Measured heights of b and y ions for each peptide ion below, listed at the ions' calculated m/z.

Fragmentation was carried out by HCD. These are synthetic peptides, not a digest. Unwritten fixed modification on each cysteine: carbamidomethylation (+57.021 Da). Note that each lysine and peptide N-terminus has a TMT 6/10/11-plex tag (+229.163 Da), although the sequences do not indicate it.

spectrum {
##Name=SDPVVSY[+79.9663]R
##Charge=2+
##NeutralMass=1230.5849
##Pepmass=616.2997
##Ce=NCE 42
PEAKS
175.119, 46.0 y(1)
317.202, 15.0 b(1)
418.149, 6.0 y(2)
432.229, 92.0 b(2)
505.181, 8.0 y(3)
529.282, 13.0 b(3)
604.249, 8.0 y(4)
628.350, 26.0 b(4)
703.317, 2.0 y(5)
727.419, 9.0 b(5)
800.370, 100.0 y(6)
814.451, 3.0 b(6)
915.397, 2.0 y(7)
}

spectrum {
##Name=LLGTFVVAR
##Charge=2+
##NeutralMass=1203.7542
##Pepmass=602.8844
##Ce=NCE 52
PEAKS
175.119, 100.0 y(1)
246.156, 16.0 y(2)
343.254, 59.0 b(1)
345.224, 7.0 y(3)
444.293, 5.0 y(4)
456.338, 21.0 b(2)
513.360, 34.0 b(3)
591.361, 4.0 y(5)
614.407, 53.0 b(4)
692.409, 1.0 y(6)
749.430, 4.0 y(7)
761.476, 17.0 b(5)
860.544, 3.0 b(6)
862.515, 3.0 y(8)
}

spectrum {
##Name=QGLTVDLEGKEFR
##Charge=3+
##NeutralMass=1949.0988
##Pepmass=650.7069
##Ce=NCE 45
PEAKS
120.081, 30.0 immonium F
175.119, 90.0 y(1)
322.187, 100.0 y(2)
358.229, 73.0 b(1)
415.250, 94.0 b(2)
433.258, 16.0 y(5)(2+)
451.230, 7.0 y(3)
497.780, 3.0 y(6)(2+)
528.334, 88.0 b(3)
554.322, 27.0 y(7)(2+)
629.382, 70.0 b(4)
728.450, 13.0 b(5)
796.946, 2.0 y(12)(2+)
808.488, 2.0 y(4)
843.477, 76.0 b(6)
865.509, 25.0 y(5)
956.561, 6.0 b(7)
994.552, 11.0 y(6)
1085.604, 6.0 b(8)
1107.636, 21.0 y(7)
1142.625, 7.0 b(9)
1222.663, 13.0 y(8)
1321.731, 7.0 y(9)
1422.779, 7.0 y(10)
1592.885, 4.0 y(12)
}

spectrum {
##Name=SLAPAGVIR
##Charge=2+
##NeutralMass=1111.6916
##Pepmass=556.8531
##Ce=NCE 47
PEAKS
175.119, 75.0 y(1)
288.203, 9.0 y(2)
317.202, 49.0 b(1)
387.271, 5.0 y(3)
430.286, 45.0 b(2)
444.293, 7.0 y(4)
501.323, 100.0 b(3)
598.376, 6.0 b(4)
612.383, 19.0 y(6)
669.413, 14.0 b(5)
683.420, 12.0 y(7)
726.435, 47.0 b(6)
796.504, 15.0 y(8)
825.503, 6.0 b(7)
}

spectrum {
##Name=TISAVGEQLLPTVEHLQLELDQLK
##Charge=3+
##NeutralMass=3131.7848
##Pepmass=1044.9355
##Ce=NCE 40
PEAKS
331.218, 28.0 b(1)
376.276, 51.0 y(1)
444.302, 19.0 b(2)
489.360, 24.0 y(2)
531.334, 30.0 b(3)
602.371, 75.0 b(4)
617.418, 53.0 y(3)
701.440, 93.0 b(5)
732.445, 26.0 y(4)
758.461, 48.0 b(6)
845.529, 26.0 y(5)
887.504, 67.0 b(7)
903.004, 5.0 b(15)(2+)
946.538, 4.0 y(14)(2+)
959.546, 3.0 b(16)(2+)
974.572, 28.0 y(6)
1015.562, 100.0 b(8)
1023.575, 3.0 b(17)(2+)
1087.656, 28.0 y(7)
1128.646, 66.0 b(9)
1144.639, 1.0 b(19)(2+)
1215.715, 24.0 y(8)
1241.730, 52.0 b(10)
1328.799, 18.0 y(9)
1439.831, 2.0 b(12)
1465.858, 9.0 y(10)
1538.899, 2.0 b(13)
1594.900, 4.0 y(11)
1667.942, 4.0 b(14)
1693.969, 1.0 y(12)
1892.069, 6.0 y(14)
}

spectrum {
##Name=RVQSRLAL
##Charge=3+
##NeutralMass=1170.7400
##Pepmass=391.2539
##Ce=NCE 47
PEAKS
132.102, 100.0 y(1)
193.639, 63.4 b(1)(2+)
203.139, 46.3 y(2)
243.174, 12.2 b(2)(2+)
307.203, 31.7 b(3)(2+)
344.211, 4.9 y(6)(2+)
350.719, 53.7 b(4)(2+)
386.271, 21.9 b(1)
485.340, 53.7 b(2)
559.356, 26.8 y(5)
613.398, 7.3 b(3)
687.415, 17.1 y(6)
700.430, 61.0 b(4)
786.483, 14.6 y(7)
}

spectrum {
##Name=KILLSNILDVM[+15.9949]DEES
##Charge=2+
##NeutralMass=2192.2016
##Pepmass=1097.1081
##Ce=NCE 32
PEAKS
587.428, 9.0 b(1)
620.923, 32.0 b(7)(2+)
626.197, 2.0 y(5)
677.465, 18.0 b(8)(2+)
700.512, 6.0 b(2)
725.266, 1.0 y(6)
734.979, 100.0 b(9)(2+)
784.513, 21.0 b(10)(2+)
813.596, 9.0 b(3)
858.031, 6.0 b(11)(2+)
915.544, 10.0 b(12)(2+)
926.680, 9.0 b(4)
980.065, 7.0 b(13)(2+)
1013.712, 4.0 b(5)
1044.587, 4.0 b(14)(2+)
1127.755, 12.0 b(6)
1240.839, 10.0 b(7)
1353.923, 8.0 b(8)
1468.950, 11.0 b(9)
1568.019, 3.0 b(10)
}

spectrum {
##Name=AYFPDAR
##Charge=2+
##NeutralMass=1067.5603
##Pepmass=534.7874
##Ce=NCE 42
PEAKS
175.119, 22.0 y(1)
246.156, 100.0 y(2)
301.207, 23.0 b(1)
458.236, 2.0 y(4)
464.271, 26.0 b(2)
605.304, 1.0 y(5)
611.339, 14.0 b(3)
768.367, 1.0 y(6)
823.419, 7.0 b(5)
}

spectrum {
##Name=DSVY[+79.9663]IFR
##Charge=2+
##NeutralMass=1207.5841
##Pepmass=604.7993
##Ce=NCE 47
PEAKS
175.119, 100.0 y(1)
322.187, 19.0 y(2)
345.197, 47.0 b(1)
432.229, 67.0 b(2)
435.271, 9.0 y(3)
531.298, 100.0 b(3)
678.301, 8.0 y(4)
774.327, 35.0 b(4)
777.370, 3.0 y(5)
864.402, 21.0 y(6)
887.411, 3.0 b(5)
}